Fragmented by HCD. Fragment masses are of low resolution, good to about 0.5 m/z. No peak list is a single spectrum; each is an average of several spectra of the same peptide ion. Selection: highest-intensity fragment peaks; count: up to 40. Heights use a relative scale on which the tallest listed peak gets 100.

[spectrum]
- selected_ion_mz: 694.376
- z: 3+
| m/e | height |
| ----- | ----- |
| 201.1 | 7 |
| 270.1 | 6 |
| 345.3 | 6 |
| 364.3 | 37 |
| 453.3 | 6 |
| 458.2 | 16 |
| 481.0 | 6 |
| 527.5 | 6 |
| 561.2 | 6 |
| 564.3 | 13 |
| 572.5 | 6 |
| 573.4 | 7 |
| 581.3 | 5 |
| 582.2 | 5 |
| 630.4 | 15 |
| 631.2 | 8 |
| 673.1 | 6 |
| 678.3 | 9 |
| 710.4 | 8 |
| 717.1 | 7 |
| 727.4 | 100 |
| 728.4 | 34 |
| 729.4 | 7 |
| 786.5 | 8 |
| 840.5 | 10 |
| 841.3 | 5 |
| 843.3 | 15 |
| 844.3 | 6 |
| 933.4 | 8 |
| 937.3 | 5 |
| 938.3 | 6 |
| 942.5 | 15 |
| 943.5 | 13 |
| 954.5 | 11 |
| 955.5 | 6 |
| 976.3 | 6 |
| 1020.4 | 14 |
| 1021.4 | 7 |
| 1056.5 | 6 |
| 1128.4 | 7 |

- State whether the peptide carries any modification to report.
  No.

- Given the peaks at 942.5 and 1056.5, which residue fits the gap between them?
  Peak-to-peak difference 114.0; matches asparagine (N), residue mass 114.0.

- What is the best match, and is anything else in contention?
  KDAAWTLGVNANLPGDIAVR
Probability correct: 99%
Alternative assignments: -

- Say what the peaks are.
  y7 at 727.4, y7++ at 364.3, y7 isotope at 728.4, y4 at 458.2, y6 at 630.4, b9 at 942.5, b8 at 843.3, b11++ at 564.3, y9 at 954.5, y8 at 840.5, b13++ at 678.3, y7-NH3 at 710.4, y6 isotope at 631.2, b7 at 786.5, y5 at 573.4, b5 at 572.5, b8 isotope at 844.3, y9 isotope at 955.5, b10 at 1056.5, y3 at 345.3, y8 isotope at 841.3